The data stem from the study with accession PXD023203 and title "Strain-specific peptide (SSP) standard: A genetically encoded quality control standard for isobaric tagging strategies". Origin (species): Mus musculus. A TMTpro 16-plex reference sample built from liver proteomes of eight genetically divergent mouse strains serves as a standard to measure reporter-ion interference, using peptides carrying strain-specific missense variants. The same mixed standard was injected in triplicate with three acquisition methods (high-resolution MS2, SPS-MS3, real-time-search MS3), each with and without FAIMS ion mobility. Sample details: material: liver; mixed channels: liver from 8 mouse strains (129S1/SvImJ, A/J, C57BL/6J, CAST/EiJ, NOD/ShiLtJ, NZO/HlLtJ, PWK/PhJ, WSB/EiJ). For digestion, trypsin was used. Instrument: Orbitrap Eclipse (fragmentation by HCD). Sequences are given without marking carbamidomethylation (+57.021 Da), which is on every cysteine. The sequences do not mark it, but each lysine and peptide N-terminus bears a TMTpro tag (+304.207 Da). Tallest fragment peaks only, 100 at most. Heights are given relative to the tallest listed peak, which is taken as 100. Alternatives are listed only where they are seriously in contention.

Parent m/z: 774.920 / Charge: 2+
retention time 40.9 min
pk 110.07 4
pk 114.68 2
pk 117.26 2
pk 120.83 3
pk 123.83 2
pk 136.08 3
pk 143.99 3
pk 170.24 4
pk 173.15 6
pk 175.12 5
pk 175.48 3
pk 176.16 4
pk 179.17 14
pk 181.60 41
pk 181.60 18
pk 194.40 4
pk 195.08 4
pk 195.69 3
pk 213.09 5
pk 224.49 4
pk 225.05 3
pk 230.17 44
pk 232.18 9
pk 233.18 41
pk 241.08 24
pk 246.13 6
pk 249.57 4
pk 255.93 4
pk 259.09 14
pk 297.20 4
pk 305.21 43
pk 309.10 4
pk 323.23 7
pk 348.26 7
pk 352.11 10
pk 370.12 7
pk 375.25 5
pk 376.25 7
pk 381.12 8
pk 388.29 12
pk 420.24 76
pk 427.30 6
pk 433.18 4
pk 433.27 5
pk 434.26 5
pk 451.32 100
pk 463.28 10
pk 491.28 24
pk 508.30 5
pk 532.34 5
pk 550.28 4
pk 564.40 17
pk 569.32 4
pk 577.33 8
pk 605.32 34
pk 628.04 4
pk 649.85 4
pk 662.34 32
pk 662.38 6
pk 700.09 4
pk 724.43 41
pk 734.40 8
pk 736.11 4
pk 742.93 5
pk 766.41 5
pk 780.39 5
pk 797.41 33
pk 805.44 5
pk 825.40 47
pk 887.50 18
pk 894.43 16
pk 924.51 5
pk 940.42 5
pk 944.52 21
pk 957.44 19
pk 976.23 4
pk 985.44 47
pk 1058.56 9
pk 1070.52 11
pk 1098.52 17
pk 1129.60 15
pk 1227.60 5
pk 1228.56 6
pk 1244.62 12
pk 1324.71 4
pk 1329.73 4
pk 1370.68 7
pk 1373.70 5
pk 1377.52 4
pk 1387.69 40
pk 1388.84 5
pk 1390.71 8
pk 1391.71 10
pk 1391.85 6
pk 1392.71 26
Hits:
1. DANGYCIK: 99%
Monoisotopic mass: 1547.8263 Da
Cleavages seen: 7 of 7
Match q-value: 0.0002
Protein match: Long-chain fatty acid transport protein 2 (Slc27a2, O35488)
Residues: 409-416
Order not fixed by the main ion series: none
What each peak is:
* 451.32 = y1
* 420.24 = b1
* 825.40 = b5
* 985.44 = b6
* 305.21 = intact tag
* 724.43 = y3
* 605.32 = b3
* 797.41 = a5
* 662.34 = b4
* 491.28 = b2
* 944.52 = y5
* 957.44 = a6
* 887.50 = y4
* 1098.52 = b7
* 564.40 = y2
* 1129.60 = y7
* 1070.52 = a7
* 463.28 = a2
* 1058.56 = y6
* 381.12 = internal GYC
* 577.33 = a3
* 766.41 = p-NH3^2+
* 136.08 = immonium Y